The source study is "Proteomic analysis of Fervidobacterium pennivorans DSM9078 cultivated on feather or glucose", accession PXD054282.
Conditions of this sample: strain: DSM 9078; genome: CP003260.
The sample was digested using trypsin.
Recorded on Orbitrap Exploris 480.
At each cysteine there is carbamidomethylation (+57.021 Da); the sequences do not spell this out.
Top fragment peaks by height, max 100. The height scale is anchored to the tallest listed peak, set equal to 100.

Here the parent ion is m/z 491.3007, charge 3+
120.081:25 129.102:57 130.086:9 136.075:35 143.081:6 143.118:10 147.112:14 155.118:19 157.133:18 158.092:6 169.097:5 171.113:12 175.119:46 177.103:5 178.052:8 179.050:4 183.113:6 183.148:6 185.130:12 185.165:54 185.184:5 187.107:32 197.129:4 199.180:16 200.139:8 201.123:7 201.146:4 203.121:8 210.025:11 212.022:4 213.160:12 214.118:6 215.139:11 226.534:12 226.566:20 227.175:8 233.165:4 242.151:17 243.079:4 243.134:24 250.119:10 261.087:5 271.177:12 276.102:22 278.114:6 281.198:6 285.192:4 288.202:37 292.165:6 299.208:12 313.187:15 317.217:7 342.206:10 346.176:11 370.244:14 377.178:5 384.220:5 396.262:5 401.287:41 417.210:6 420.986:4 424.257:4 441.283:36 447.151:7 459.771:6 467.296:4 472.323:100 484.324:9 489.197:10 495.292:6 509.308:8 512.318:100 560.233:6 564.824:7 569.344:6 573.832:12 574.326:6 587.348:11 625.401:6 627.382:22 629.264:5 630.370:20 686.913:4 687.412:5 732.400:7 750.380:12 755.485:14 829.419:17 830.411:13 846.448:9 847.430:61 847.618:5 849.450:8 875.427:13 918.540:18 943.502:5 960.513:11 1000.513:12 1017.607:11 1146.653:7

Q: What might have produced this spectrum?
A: VIIEVYKGGPVGLK
Confidence: almost certain, 99%

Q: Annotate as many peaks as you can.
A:
  147.112 y1
  317.217 y3
  627.382 y7
  755.485 y8
  918.540 y9
  459.771 y9++
  1017.607 y10
  509.308 y10++
  1146.653 y11
  573.832 y11++
  630.370 y12++
  686.913 y13++
  213.160 b2
  129.102 y1-H2O
  130.086 y1-NH3
  299.208 y3-H2O
  564.824 y11-H2O++
  569.344 b11-H2O++
  185.165 a2
  136.075 imm(Y)
  687.412 y13++ iso1